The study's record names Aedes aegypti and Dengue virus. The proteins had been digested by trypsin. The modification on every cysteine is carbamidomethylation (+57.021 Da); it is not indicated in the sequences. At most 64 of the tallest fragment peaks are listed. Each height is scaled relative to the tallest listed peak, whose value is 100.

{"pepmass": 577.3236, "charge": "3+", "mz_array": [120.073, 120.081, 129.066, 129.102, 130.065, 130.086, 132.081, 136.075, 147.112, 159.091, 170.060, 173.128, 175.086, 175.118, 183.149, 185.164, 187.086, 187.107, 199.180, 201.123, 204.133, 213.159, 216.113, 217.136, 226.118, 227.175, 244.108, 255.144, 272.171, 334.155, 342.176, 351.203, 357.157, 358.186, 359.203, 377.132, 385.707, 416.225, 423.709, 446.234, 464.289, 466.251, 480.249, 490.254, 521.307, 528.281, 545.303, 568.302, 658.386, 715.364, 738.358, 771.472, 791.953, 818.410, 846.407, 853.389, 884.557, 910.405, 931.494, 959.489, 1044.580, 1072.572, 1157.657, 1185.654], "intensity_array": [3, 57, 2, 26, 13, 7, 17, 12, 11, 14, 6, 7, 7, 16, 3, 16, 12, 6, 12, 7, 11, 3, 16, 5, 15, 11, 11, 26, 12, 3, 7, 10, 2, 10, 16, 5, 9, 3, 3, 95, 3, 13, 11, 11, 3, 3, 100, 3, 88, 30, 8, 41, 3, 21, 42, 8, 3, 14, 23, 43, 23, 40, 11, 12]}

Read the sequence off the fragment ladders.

The precursor ion (m/z 577.3236, charge 3+) has a neutral mass of 1728.949 Da.

Reading the y ions from the C-terminus, with water plus a proton (19.018) as the start:
y1 175.118: +156.100 = R
y2 272.171: +97.053 = P
y3 359.203: +87.032 = S
y4 446.234: +87.031 = S
y5 545.303: +99.069 = V
y6 658.386: +113.083 = L/I
y7 771.472: +113.086 = L/I
y8 884.557: +113.085 = L/I
Remainder from the last y ion to MH+: 845.40 = a gap of unknown composition

b series, reading in from the N-terminus, initial value a proton (1.007):
b2 334.155: +333.148 = a mass that would fit F + W
b3 490.254: +156.099 = R
b5 715.364: +225.110 = a mass that would fit P + Q
b6 846.407: +131.043 = M
b7 959.489: +113.082 = L/I
b8 1072.572: +113.083 = L/I
b9 1185.654: +113.082 = L/I

The steps fix <gap 333.148>R<gap 225.110>MLLLVSSPR, where a mass stands for residues that they leave open. Leu and Ile weigh the same, so both are written L.

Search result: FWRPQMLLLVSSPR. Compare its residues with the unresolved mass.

333.148 = FW (calculated 333.148)
225.110 = PQ (calculated 225.111)
The whole peptide comes to 1728.950 Da, against 1728.949 measured.

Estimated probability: 0.99
Peak labels: 175.118 = y1, 272.171 = y2, 359.203 = y3, 446.234 = y4, 545.303 = y5, 658.386 = y6, 771.472 = y7, 884.557 = y8, 791.953 = y13²⁺, 334.155 = b2, 490.254 = b3, 715.364 = b5, 358.186 = b5²⁺, 846.407 = b6, 423.709 = b6²⁺, 959.489 = b7, 480.249 = b7²⁺, 1072.572 = b8, 1185.654 = b9, 255.144 = y2-NH3, 342.176 = y3-NH3, 528.281 = y5-NH3, 818.410 = a6, 931.494 = a7, 1044.580 = a8, 1157.657 = a9, 185.164 = int LV-CO, 187.107 = int VS, 199.180 = int LL-CO, 213.159 = int LV, 226.118 = int PQ, 227.175 = int LL, 357.157 = int PQM, 568.302 = int WRPQ, 120.081 = imm F, 159.091 = imm W